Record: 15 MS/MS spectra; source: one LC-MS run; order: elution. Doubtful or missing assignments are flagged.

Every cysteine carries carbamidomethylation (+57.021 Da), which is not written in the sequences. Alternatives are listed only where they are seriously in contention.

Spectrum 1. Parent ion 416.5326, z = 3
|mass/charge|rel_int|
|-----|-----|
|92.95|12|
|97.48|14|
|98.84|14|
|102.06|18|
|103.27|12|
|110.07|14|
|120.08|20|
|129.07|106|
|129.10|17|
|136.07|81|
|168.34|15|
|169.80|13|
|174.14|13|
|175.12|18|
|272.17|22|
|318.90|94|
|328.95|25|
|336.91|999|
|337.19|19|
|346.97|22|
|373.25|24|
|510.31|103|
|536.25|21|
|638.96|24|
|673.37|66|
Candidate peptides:
1) ECDGIYHVVR - highly likely, 85%
Peak annotations: 175.12 is y1; 373.25 is y3; 510.31 is y4; 673.37 is y5; 337.19 is y5++; 102.06 is a1; 110.07 is Imm-H; 136.07 is Imm-Y

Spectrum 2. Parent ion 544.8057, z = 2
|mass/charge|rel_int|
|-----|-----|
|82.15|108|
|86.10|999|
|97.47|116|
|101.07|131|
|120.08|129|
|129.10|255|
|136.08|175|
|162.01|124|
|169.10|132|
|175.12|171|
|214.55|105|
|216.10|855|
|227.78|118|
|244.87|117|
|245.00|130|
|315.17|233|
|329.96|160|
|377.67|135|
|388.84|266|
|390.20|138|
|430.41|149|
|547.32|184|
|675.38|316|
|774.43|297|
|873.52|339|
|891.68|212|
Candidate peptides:
1) TNVVQSVVSR - highly likely, 85%
Peak annotations: 175.12 is y1; 547.32 is y5; 675.38 is y6; 873.52 is y8; 216.10 is b2; 315.17 is b3; 101.07 is Imm-Q

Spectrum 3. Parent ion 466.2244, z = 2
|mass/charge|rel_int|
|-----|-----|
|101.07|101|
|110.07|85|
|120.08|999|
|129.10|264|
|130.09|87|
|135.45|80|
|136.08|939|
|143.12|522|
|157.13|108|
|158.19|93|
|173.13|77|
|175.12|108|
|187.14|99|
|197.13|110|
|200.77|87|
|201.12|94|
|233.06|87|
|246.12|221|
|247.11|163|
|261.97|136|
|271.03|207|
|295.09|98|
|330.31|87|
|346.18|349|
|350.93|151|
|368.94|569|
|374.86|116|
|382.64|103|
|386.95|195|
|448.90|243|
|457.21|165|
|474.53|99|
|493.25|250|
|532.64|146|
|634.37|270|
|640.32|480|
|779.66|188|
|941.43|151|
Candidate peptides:
1) QYFFGNR - more likely than not, 75%
Peak annotations: 175.12 is y1; 346.18 is y3; 493.25 is y4; 640.32 is y5; 101.07 is a1; 457.21 is prec-H2O++; 120.08 is Imm-F; 136.08 is Imm-Y

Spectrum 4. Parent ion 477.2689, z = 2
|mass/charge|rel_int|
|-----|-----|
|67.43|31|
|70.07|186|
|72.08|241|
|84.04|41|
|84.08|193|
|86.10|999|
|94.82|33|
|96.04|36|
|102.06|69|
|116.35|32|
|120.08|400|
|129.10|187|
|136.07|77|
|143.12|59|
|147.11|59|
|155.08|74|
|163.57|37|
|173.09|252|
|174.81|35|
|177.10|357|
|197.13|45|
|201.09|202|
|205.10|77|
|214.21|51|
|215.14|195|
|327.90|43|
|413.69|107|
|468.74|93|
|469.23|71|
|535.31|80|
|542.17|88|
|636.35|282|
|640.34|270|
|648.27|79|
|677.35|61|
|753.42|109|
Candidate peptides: no peptide assigned

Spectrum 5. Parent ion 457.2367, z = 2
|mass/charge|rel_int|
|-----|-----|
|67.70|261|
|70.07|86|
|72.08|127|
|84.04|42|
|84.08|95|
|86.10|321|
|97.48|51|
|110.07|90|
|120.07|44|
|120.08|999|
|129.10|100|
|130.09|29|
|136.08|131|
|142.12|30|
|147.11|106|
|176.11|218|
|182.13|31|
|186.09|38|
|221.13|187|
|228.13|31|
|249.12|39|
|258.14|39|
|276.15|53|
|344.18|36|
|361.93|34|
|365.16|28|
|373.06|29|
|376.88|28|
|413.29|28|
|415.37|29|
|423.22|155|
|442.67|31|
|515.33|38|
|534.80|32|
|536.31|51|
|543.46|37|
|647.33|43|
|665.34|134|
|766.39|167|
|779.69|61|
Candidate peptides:
1) FTEIFEK - highly likely, 95%
Peak annotations: 147.11 is y1; 276.15 is y2; 423.22 is y3; 536.31 is y4; 665.34 is y5; 766.39 is y6; 249.12 is b2; 129.10 is y1-H2O; 130.09 is y1-NH3; 258.14 is y2-H2O; 647.33 is y5-H2O; 221.13 is a2; 344.18 is int TEI; 84.04 is Imm-E-H2O; 84.08 is Imm-K-NH3; 86.10 is Imm-L/I; 120.08 is Imm-F

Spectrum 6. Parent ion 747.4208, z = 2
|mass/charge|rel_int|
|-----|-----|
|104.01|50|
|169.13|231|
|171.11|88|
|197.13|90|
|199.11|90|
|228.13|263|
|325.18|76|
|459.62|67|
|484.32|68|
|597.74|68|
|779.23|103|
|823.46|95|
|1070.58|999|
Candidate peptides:
1) LNPVPISQQEIQK - more likely than not, 80%
Peak annotations: 1070.58 is y9; 228.13 is b2; 325.18 is b3; 169.13 is int PV-CO; 197.13 is int PV

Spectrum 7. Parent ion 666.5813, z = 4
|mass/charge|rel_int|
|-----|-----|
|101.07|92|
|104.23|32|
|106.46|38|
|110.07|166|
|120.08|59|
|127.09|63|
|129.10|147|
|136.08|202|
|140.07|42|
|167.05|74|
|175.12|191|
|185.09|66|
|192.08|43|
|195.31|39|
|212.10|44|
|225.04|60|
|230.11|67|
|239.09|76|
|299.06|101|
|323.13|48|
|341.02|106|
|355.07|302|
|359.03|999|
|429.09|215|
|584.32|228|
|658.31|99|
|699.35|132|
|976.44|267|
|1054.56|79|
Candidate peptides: unknown

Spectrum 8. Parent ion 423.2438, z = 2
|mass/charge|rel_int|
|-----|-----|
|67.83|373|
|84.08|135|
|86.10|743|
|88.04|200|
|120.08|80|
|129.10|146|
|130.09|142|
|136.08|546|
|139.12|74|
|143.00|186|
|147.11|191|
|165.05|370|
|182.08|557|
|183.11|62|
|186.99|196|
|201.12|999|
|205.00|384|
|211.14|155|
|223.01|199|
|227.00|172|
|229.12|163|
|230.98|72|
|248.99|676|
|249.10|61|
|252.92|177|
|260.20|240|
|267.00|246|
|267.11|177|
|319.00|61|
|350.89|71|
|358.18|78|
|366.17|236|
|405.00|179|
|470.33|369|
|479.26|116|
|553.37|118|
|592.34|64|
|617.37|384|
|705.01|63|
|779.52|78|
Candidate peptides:
1) DLM[Oxidation]PLLK - more likely than not, 70%
Peak annotations: 147.11 is y1; 260.20 is y2; 470.33 is y4; 617.37 is y5; 229.12 is b2; 129.10 is y1-H2O; 130.09 is y1-NH3; 553.37 is y5-CH4SO; 88.04 is a1; 201.12 is a2; 358.18 is int LM[Oxidation]P; 84.08 is Imm-K-NH3; 86.10 is Imm-L/I

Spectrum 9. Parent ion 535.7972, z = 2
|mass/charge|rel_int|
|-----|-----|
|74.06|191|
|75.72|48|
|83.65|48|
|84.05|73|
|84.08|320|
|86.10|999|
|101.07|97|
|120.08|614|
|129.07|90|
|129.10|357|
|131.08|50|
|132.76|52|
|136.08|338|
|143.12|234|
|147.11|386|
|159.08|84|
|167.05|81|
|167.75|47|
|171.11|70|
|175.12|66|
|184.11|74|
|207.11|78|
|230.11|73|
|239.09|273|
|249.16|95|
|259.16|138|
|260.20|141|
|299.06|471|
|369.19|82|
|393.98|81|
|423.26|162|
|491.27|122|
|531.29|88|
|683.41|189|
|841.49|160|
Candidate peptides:
1) AGTGTFIYLK - highly likely, 90%
Peak annotations: 147.11 is y1; 260.20 is y2; 423.26 is y3; 683.41 is y5; 841.49 is y7; 129.07 is b2; 230.11 is b3; 129.10 is y1-H2O; 491.27 is y9-H2O++; 101.07 is a2; 131.08 is int GT-CO; 159.08 is int GT; 74.06 is Imm-T; 84.08 is Imm-K-NH3; 86.10 is Imm-L/I; 120.08 is Imm-F; 136.08 is Imm-Y

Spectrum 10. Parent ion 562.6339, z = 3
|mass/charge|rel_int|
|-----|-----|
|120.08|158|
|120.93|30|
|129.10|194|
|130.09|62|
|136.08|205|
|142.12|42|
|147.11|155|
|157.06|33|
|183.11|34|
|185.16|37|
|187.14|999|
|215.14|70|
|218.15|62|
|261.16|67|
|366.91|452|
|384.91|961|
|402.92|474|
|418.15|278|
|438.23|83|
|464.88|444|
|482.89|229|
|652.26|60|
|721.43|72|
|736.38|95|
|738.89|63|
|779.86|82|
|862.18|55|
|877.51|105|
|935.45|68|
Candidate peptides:
1) TIDDLNHGVLAVGYAK - highly likely, 90%
Peak annotations: 147.11 is y1; 218.15 is y2; 438.23 is y4; 721.43 is y7; 877.51 is y9; 736.38 is y14++; 215.14 is b2; 129.10 is y1-H2O; 130.09 is y1-NH3; 187.14 is a2; 136.08 is Imm-Y

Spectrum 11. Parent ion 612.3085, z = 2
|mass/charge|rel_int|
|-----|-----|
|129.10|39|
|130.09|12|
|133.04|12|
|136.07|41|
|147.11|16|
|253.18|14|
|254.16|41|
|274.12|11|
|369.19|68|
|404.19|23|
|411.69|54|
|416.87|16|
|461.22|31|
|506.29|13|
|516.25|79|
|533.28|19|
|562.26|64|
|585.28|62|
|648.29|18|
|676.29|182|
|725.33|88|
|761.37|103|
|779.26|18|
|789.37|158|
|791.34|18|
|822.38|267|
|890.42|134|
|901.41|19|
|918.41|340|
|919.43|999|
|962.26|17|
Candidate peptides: unknown

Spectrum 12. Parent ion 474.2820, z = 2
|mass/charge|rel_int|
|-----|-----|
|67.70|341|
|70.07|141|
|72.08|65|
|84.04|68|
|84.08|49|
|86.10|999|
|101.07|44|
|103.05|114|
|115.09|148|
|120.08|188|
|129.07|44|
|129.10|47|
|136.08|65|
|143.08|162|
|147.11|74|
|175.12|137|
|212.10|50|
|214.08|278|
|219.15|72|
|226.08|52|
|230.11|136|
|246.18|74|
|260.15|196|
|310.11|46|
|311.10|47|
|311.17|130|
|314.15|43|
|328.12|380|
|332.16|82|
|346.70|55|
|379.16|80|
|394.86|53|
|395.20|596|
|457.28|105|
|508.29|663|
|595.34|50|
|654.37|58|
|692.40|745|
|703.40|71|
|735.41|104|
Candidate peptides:
1) AALPSFLTK - about even, 55%
Peak annotations: 147.11 is y1; 595.34 is y5; 692.40 is y6; 346.70 is y6++; 143.08 is b2; 129.10 is y1-H2O; 115.09 is a2; 314.15 is int PSF-H2O; 332.16 is int PSF; 70.07 is Imm-P; 84.08 is Imm-K-NH3; 86.10 is Imm-L/I; 120.08 is Imm-F

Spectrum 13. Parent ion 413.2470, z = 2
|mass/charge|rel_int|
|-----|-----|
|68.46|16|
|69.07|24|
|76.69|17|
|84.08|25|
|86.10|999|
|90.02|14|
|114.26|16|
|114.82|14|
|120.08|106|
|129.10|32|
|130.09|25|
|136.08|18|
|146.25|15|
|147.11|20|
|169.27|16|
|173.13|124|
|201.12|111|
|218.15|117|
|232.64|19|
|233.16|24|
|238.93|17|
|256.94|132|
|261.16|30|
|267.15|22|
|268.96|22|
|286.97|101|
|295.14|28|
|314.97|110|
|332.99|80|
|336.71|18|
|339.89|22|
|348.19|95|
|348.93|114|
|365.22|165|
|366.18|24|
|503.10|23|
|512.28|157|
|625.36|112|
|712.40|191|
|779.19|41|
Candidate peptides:
1) ISIFFAK - highly likely, 95%
Peak annotations: 147.11 is y1; 218.15 is y2; 365.22 is y3; 512.28 is y4; 625.36 is y5; 712.40 is y6; 201.12 is b2; 129.10 is y1-H2O; 130.09 is y1-NH3; 348.19 is y3-NH3; 173.13 is a2; 233.16 is int IF-CO; 261.16 is int IF; 267.15 is int FF-CO; 295.14 is int FF; 366.18 is int FFA; 84.08 is Imm-K-NH3; 86.10 is Imm-L/I; 120.08 is Imm-F

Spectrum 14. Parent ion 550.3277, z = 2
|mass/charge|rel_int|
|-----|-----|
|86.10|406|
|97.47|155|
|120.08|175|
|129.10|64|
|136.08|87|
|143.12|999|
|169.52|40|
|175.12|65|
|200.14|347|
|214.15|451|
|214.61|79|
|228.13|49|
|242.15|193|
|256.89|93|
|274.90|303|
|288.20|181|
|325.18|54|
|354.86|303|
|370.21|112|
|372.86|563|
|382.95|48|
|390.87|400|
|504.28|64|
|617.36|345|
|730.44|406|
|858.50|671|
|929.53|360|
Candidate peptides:
1) IQQITDLIR - highly likely, 85%
Peak annotations: 175.12 is y1; 288.20 is y2; 617.36 is y5; 730.44 is y6; 858.50 is y7; 242.15 is b2; 370.21 is b3; 214.15 is a2; 86.10 is Imm-L/I

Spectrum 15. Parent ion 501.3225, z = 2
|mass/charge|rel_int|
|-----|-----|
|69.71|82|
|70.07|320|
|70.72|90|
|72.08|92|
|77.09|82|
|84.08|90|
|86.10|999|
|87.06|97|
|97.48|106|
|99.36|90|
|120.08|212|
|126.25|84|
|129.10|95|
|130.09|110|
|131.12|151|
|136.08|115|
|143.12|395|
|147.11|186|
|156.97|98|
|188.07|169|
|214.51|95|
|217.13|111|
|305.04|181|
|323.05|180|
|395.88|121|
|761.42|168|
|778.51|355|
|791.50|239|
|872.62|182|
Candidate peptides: no reliable match

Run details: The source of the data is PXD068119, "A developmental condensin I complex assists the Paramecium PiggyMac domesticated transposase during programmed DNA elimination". The sample was prepared from Paramecium tetraurelia. Digestion: trypsin. MS instrument: timsTOF Pro 2.